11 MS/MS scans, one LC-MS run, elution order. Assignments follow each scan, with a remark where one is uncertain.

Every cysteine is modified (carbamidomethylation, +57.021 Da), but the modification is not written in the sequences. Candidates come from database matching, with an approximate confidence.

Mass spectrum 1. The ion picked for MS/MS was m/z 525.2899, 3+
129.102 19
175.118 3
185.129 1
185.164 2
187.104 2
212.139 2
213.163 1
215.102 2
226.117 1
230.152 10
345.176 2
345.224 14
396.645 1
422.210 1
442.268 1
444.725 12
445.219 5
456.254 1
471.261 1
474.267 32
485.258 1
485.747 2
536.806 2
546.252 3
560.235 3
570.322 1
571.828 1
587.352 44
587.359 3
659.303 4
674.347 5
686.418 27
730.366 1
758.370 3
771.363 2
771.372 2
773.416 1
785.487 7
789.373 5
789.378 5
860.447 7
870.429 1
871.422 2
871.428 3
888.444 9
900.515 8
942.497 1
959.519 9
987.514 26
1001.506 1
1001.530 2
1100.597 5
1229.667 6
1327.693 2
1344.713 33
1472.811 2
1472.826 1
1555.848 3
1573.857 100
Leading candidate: TKDSNKDVVIEGLR - near certain
Formula: C66H116N20O24
Theoretical neutral mass: 1572.8471 Da
Observed mass: 1572.848 Da
Ion assignments:
175.118: y1
212.139: b2-H2O
215.102: int(DV)
230.152: b2
345.176: b3
345.224: y3
442.268: int(KDVV)
444.725: b8++
456.254: y4-H2O
474.267: y4
485.258: b9-H2O++
485.747: b9-NH3++
546.252: b5
570.322: y5-NH3
571.828: y10++
587.352: y5
674.347: b6
686.418: y6
771.363: b7-H2O
785.487: y7
789.373: b7
860.447: a8
870.429: b8-H2O
871.422: b8-NH3
888.444: b8
900.515: y8
959.519: a9
987.514: b9
1100.597: b10
1327.693: y12-NH3
1344.713: y12
1472.811: y13
1573.857: precursor

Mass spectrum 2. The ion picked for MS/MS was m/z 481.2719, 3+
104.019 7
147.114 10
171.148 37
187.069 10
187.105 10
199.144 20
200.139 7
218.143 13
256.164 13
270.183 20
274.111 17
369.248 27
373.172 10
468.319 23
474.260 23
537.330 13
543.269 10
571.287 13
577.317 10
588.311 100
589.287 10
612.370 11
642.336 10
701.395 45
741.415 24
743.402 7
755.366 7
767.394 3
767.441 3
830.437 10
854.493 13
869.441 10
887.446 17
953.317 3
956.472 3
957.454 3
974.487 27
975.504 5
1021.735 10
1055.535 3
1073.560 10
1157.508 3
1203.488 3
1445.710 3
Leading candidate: VVGIVSGELNNAAAK - near certain
Formula: C62H108N18O21
Theoretical neutral mass: 1440.7936 Da
Observed mass: 1440.794 Da
Ion assignments:
147.114: y1
171.148: a2
199.144: b2
200.139: y2-H2O
256.164: b3
270.183: int(VGI)
369.248: b4
373.172: int(VSGE)
468.319: b5
571.287: y6-NH3
588.311: y6
612.370: b7
701.395: y7
741.415: b8
830.437: y8
854.493: b9
869.441: y9-H2O
956.472: y10-H2O
957.454: y10-NH3
974.487: y10
1073.560: y11

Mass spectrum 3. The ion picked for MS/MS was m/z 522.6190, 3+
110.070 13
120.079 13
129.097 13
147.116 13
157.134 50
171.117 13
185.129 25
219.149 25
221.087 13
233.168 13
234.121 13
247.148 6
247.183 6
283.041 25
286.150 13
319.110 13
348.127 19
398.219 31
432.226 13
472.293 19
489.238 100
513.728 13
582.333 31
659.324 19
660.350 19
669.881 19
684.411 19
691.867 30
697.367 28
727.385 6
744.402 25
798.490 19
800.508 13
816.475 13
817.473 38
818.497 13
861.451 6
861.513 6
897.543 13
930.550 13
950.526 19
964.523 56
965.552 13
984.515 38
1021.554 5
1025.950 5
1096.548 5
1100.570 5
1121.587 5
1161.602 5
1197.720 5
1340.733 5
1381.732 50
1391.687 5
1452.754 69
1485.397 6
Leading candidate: IAFIHPDLGIGGAER - near certain
Formula: C71H112N20O20
Theoretical neutral mass: 1564.8362 Da
Observed mass: 1564.835 Da
Ion assignments:
110.070: imm(H)
120.079: imm(F)
157.134: a2
185.129: b2
286.150: y2-H2O
398.219: int(FIH)
432.226: y4
489.238: y5
582.333: b5
964.523: b9
984.515: y10
1121.587: y11
1381.732: y13
1452.754: y14

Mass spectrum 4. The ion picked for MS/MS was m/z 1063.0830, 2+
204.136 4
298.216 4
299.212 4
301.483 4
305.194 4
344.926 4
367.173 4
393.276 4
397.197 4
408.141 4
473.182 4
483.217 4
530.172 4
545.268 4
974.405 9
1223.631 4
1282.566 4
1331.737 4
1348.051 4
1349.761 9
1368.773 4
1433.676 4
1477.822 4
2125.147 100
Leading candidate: AILPITEGRDVLAQAQSGTGK - toss-up
Observed mass: 2124.151 Da
Ion assignments:
204.136: y2
298.216: b3
1349.761: b13
1477.822: b14

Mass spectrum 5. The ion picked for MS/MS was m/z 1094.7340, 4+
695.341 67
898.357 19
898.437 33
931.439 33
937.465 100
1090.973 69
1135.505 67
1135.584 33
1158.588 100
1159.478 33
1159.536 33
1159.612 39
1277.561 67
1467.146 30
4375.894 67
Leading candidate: TYCLQHVEDEGFTEIHFFGDKSYEGGNDYEIYNDKR - toss-up
Observed mass: 4374.907 Da
Ion assignments:
695.341: y5
937.465: y7
1135.505: y19++
1277.561: b21++
4375.894: precursor

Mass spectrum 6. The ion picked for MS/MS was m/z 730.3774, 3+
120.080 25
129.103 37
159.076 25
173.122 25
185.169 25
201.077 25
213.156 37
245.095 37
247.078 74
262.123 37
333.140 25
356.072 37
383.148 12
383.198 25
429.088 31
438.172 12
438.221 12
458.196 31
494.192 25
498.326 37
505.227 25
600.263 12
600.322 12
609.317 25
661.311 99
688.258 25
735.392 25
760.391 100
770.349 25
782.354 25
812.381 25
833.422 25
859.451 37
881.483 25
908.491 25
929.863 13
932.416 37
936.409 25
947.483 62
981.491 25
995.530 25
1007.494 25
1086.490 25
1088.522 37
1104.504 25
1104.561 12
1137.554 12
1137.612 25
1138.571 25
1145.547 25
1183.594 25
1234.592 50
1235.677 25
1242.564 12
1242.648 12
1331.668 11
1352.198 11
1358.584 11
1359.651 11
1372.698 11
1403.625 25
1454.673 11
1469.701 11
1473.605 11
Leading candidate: VIITAPSSDAPMFVVGVNEDK - very likely
Formula: C97H157N23O32S
Theoretical neutral mass: 2188.1086 Da
Observed mass: 2188.110 Da
Ion assignments:
120.080: imm(F)
129.103: y1-H2O
213.156: b2
498.326: b5
505.227: y4
661.311: y6
760.391: y7
859.451: y8
1137.554: y10
1183.594: b12
1234.592: y11
1403.625: y13-NH3

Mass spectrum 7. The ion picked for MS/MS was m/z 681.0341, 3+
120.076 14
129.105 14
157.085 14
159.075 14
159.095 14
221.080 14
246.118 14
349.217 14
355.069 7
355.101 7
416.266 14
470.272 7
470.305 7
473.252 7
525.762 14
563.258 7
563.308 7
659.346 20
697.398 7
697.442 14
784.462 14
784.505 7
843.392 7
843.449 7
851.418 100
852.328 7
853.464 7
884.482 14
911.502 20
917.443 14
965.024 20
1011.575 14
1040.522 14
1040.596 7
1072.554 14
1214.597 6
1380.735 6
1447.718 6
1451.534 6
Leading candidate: ICLDVLKDNWSPALQIR - very likely
Formula: C91H149N25O26S
Theoretical neutral mass: 2040.0826 Da
Observed mass: 2040.080 Da
Ion assignments:
349.217: y6++
416.266: y3
697.442: y6
784.462: y7
884.482: y15++

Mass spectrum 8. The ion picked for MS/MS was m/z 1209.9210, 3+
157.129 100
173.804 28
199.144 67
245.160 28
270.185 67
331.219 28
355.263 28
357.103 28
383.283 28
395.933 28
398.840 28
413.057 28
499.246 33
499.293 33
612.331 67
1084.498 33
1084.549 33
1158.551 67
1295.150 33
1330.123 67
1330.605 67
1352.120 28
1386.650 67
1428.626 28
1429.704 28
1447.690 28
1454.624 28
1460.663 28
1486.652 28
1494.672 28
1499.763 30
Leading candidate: VVAINDPFIAADYASYMFKYDSTHGQYKGEVK - toss-up
Observed mass: 3626.741 Da
Ion assignments:
199.144: b2
270.185: b3
612.331: b6
1084.498: y18++
1330.123: y23++
1352.120: b24-NH3++
1386.650: y24++
1494.672: y13-NH3

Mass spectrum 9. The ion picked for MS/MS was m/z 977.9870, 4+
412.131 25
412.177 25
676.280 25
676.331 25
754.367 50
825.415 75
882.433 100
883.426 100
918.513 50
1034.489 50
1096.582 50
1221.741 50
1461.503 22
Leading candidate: EVEPYKHLTIVGLVGSIDNDMSQTDATIGAYSSLER - toss-up
Observed mass: 3907.919 Da
Ion assignments:
754.367: y6
825.415: y7
882.433: y8
883.426: b7
918.513: b17++
1096.582: y10

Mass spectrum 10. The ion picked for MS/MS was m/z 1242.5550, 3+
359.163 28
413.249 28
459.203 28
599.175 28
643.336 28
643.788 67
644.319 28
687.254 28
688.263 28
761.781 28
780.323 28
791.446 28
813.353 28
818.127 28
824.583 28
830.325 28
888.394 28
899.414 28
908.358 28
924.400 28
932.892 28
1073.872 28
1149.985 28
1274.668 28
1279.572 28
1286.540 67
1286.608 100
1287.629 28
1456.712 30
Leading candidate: AQGDDEAQLVDETFCNALEYGLPPTAGWGCGIDR - toss-up
Observed mass: 3724.643 Da
Ion assignments:
459.203: int(CNAL)
643.788: y12++
687.254: b7
1286.608: y12
1456.712: y14

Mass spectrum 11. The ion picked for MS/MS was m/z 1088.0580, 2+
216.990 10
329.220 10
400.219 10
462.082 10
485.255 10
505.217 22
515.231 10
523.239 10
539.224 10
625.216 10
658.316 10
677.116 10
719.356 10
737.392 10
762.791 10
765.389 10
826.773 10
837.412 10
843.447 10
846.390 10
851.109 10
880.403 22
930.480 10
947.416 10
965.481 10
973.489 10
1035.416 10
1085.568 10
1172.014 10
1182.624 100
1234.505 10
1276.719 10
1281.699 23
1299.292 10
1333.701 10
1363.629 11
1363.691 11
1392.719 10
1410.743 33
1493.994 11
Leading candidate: FIEDFLEVPIEWVGTGPAR - very likely
Formula: C103H151N23O29
Theoretical neutral mass: 2174.1048 Da
Observed mass: 2174.101 Da
Ion assignments:
737.392: a6
765.389: b6
843.447: y8
1085.568: y10
1182.624: y11
1281.699: y12
1392.719: y13-H2O
1410.743: y13

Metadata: The sample: organism: Schwanniomyces etchellsii; strain: CECT 11406; material: yeast cells. Proteins were subjected to digestion with trypsin. The peptides were measured on TripleTOF 6600+.